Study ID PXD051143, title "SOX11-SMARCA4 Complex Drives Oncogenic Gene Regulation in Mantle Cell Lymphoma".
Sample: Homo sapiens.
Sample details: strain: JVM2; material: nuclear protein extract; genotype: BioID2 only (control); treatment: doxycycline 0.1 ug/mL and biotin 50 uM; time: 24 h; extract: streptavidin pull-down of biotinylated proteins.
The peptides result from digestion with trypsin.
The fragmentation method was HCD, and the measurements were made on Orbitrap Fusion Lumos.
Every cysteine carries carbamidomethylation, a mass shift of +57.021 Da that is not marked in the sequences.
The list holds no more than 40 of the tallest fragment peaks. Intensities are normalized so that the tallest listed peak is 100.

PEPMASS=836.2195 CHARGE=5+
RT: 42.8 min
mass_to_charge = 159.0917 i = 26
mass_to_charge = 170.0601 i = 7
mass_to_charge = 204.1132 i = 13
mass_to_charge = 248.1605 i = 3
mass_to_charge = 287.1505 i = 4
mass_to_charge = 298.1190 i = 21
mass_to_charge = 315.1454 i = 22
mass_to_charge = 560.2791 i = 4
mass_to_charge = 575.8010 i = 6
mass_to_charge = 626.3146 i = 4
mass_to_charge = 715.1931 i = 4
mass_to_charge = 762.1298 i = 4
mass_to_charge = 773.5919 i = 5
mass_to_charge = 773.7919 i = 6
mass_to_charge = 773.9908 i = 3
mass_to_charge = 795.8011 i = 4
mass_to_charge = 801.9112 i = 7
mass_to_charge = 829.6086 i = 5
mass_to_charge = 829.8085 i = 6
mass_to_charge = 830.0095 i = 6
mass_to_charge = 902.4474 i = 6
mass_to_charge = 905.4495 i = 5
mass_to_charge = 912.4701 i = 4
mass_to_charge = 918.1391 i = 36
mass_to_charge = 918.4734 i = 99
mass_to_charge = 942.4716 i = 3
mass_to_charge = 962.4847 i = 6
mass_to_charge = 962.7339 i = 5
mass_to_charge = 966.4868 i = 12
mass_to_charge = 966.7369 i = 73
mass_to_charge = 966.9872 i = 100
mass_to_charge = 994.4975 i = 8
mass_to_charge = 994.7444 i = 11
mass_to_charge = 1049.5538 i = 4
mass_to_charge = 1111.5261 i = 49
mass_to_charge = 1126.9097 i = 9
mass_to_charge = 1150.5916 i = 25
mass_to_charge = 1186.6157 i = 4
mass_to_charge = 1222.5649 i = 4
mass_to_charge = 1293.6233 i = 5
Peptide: WQPTASEPVKDADPHFHHFLLSQTEKPAVCYQAITK
Confidence: toss-up
Observed mass: 4176.061 Da
Assigned peaks: 159.0917 = Imm-W, 248.1605 = y2, 287.1505 = a2, 298.1190 = b2-NH3, 315.1454 = b2, 575.8010 = y10^2, 626.3146 = internal PVKDAD, 918.1391 = y23^3, 918.4734 = y23^3 isotope, 1150.5916 = y10, 1222.5649 = b11-NH3